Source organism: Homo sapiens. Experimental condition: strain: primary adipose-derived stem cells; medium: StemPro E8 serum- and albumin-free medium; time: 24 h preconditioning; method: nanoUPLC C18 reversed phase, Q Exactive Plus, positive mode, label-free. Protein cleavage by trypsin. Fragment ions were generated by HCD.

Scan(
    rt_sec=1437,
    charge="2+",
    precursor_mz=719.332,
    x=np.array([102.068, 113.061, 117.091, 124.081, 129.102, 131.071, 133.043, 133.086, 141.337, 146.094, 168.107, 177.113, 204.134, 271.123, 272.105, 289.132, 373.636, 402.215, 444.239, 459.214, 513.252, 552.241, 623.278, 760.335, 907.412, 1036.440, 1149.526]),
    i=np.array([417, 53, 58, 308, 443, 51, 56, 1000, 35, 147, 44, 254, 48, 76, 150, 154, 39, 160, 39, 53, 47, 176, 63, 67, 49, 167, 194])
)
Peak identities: 204.134 -> y2 +GK | 552.241 -> y5 +C(cam)ST | 623.278 -> y6 +A | 760.335 -> y7 +H | 907.412 -> y8 +F | 1036.440 -> y9 +E | 1149.526 -> y10 +L | 289.132 -> b2 +C(cam)K | 402.215 -> b3 +L | 129.102 -> y1-H2O | 271.123 -> b2-H2O | 272.105 -> b2-NH3 | 513.252 -> b4-H2O | 133.043 -> a1
Best match: C(cam)KLEFHAC(cam)STGK
Reliability: 0.99
Other contenders: none in contention
Molecular formula: C60H96N18O19S2
Monoisotopic mass: 1436.6541 Da
Matched intensity: 43%
Neutral mass: 1436.649 Da
Stretches of unproven order: C1-K2, C8-T10, G11-K12